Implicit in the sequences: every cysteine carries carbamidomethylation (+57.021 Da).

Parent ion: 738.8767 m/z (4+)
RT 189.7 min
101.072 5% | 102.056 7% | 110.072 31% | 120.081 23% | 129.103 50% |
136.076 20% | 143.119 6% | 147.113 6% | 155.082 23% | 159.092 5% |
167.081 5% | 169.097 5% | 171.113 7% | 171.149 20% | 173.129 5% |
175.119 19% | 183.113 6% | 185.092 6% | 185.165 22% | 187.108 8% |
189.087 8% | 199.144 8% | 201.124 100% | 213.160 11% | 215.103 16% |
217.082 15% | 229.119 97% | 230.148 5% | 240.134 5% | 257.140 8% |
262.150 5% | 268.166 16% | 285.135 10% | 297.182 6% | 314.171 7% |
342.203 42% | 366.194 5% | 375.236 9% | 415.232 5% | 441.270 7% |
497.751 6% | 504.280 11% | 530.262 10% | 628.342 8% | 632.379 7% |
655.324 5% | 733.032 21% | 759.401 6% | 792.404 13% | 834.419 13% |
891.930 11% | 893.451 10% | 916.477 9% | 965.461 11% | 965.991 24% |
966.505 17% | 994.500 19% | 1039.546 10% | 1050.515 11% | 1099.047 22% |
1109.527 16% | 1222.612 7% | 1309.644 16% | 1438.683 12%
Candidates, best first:
  DLLVVDTPGLFDTKESLDTTCKEISR (0.99)
Modified residues: only the fixed ones | Precursor error: -0.7 ppm | Matched intensity: 73% | Cleavages seen: 20 of 25 | Protein's organism: Homo sapiens
Interpreted peaks:
| m/z | ion |
|---|---|
| 201.124 | a2 |
| 229.119 | b2 |
| 342.203 | b3 |
| 120.081 | Imm-F |
| 155.082 | int. PG |
| 1099.047 | y19^2 |
| 185.165 | int. LV-CO |
| 733.032 | y19^3 |
| 171.149 | int. VV-CO |
| 994.500 | y8 |
| 175.119 | y1 |
| 215.103 | int. VD |
| 1109.527 | y9 |
| 268.166 | int. PGL |
| 1309.644 | y11 |
| 217.082 | int. DT |
| 834.419 | y14^2 |
| 792.404 | y6 |
| 1438.683 | y12 |
| 1050.515 | y18^2 |
| 965.461 | y16^2 |
| 213.160 | int. LV |
| 504.280 | y4 |
| 891.930 | y15^2 |
| 530.262 | int. PGLFD |
| 893.451 | y7 |
| 375.236 | y3 |
| 187.108 | int. VD-CO |
| 199.144 | int. VV |
| 189.087 | int. DT-CO |
| 171.113 | int. GL |
| 441.270 | b4 |
| 102.056 | Imm-E |
| 1222.612 | y10 |
| 632.379 | y5 |
| 314.171 | int. VVD |
| 497.751 | y8^2 |
| 143.119 | int. GL-CO |
| 262.150 | y2 |
| 415.232 | int. PGLF |
| 655.324 | y11^2 |

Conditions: Organism: Homo sapiens. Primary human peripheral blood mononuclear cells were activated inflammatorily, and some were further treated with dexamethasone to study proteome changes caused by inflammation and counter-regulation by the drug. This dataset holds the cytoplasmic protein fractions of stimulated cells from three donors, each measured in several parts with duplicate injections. Recorded for this sample: material: peripheral blood mononuclear cells; treatment: inflammatory stimulation; extract: cytoplasmic protein fraction; method: Q Exactive, shotgun LC-MS/MS. The proteins were cleaved with trypsin. Fragmentation | HCD.